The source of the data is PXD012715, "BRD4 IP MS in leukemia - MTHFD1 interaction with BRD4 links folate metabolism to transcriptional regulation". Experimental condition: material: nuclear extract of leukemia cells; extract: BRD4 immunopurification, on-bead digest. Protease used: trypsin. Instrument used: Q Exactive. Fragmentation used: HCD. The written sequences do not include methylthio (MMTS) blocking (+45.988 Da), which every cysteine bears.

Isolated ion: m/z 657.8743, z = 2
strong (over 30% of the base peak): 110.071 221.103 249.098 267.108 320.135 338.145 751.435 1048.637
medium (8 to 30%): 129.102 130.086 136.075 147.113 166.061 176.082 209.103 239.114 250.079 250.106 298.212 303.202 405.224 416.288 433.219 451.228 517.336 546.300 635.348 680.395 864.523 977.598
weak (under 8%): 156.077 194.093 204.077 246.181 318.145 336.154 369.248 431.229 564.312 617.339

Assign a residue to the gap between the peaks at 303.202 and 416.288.
That is a gap of 113.086, so it matches leucine or isoleucine (L/I) (residue mass 113.084).

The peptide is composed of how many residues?
12 residues long.

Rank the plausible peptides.
EHALLAYTLGVK
How sure: almost certain

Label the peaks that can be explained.
y1 at 147.113, y2 at 246.181, y3 at 303.202, y4 at 416.288, y5 at 517.336, y6 at 680.395, y7 at 751.435, y8 at 864.523, y9 at 977.598, y10 at 1048.637, b2 at 267.108, b3 at 338.145, b4 at 451.228, b5 at 564.312, b6 at 635.348, y1-H2O at 129.102, y1-NH3 at 130.086, b2-H2O at 249.098, b3-H2O at 320.135, b4-H2O at 433.219, b5-H2O at 546.300, b6-H2O at 617.339, a2 at 239.114, int(HA) at 209.103, int(ALL) at 298.212, int(AYT-H2O) at 318.145, int(AYT) at 336.154, int(ALLA) at 369.248, H immonium at 110.071, Y immonium at 136.075

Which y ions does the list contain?
y1, y2, y3, y4, y5, y6, y7, y8, y9 and y10.

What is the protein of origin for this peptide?
Elongation factor 1-alpha 1 (EEF1A1, P68104), residues 135 to 146; it is shared, with other genes numbering 2.

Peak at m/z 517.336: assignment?
Identity of m/z 517.336: y5 - the last 5 residues (TLGVK), charge 1+.

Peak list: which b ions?
b2, b3, b4, b5 and b6.